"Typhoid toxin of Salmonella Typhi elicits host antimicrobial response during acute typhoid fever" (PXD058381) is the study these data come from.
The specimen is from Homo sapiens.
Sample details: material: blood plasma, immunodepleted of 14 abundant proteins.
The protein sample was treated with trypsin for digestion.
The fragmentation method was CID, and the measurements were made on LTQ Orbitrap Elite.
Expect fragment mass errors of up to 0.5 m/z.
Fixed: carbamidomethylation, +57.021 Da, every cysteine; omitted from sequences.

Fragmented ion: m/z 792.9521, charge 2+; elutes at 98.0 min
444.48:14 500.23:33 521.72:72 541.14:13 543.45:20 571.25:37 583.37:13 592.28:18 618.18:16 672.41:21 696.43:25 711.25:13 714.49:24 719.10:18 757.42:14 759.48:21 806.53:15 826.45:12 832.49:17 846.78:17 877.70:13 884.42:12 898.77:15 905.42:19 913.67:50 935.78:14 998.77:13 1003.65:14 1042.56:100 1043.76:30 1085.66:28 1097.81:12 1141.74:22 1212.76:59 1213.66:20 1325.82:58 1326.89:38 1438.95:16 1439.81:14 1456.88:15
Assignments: 1042.56 (b9), 521.72 (b9^2), 1212.76 (b11), 1325.82 (b12), 913.67 (b8), 1326.89 (b12+i), 571.25 (b10^2), 500.23 (b4), 1043.76 (b9+i), 1085.66 (y10), 696.43 (b6-H2O), 714.49 (b6), 1141.74 (b10), 672.41 (y6), 543.45 (y5), 1213.66 (b11+i), 1438.95 (b13), 444.48 (y4), 1439.81 (b13+i), 583.37 (b5-H2O)
Sequence: (+27.99)-SRLDTLAQEVALLK
Estimated confidence: 0.55
Close rivals: S(+27.99)RLDTLAQEVALLK, 0.20; something else, 0.25
The fragments leave the site open.